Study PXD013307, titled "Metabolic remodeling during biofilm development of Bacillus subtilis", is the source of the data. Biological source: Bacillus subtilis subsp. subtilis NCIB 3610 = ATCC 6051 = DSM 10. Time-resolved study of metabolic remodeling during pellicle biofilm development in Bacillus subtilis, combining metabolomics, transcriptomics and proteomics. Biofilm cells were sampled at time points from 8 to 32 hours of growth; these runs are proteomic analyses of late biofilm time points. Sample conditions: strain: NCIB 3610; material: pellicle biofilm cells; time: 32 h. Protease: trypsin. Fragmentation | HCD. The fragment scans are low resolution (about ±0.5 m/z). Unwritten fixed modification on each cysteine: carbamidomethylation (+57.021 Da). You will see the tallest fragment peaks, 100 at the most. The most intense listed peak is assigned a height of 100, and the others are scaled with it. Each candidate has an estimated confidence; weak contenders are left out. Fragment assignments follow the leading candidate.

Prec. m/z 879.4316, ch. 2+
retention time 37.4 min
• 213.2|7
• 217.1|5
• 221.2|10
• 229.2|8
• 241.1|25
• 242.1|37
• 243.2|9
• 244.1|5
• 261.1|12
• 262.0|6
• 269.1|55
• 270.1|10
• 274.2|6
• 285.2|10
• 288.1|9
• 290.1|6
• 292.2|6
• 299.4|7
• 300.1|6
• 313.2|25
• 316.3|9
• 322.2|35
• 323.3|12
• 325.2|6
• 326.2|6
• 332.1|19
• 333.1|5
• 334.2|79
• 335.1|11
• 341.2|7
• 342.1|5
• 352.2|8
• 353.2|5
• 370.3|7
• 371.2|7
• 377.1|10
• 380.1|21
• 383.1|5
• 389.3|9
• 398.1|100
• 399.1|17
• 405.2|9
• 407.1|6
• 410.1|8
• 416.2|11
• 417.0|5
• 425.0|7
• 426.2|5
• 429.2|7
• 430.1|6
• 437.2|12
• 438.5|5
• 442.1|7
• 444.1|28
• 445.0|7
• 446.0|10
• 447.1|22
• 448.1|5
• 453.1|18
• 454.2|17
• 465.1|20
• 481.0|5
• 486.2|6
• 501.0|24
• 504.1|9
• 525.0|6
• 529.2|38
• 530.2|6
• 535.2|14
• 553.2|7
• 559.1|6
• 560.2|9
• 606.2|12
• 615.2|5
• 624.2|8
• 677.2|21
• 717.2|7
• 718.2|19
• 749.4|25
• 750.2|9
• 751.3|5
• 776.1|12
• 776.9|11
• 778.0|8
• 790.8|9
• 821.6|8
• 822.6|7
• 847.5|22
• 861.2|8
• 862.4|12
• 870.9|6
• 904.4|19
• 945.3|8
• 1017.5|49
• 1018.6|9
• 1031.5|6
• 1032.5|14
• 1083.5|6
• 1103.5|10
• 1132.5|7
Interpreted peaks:
  274.2 y2 +VR
  535.2 y4 +TC
  606.2 y5 +A
  677.2 y6 +A
  904.4 y8 +QV
  1017.5 y9 +L
  1132.5 y10 +D
  749.4 y13^2 +HMP
  261.1 b2 +IM[Oxidation]
  398.1 b3 +H
  529.2 b4 +M
  416.2 y3-H2O
  380.1 b3-H2O
  370.3 a3
  399.1 b3 isotope
  530.2 b4 isotope
  1018.6 y9 isotope
Best match: IM[Oxidation]HMPDLQVAATCVR 99%
Modifications: oxidation on M2
Theoretical neutral mass: 1756.8423 Da
Precursor mass error: +3.6 ppm
Matched intensity: 28%
Cleavages seen: 10 of 14
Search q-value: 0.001
From protein: Aspartate-semialdehyde dehydrogenase (asd, Q04797)
Species: Bacillus subtilis
Neutral mass: 1756.849 Da
Order not fixed by the main ion series: I1-M2, Q8-V9, T12-C13, V14-R15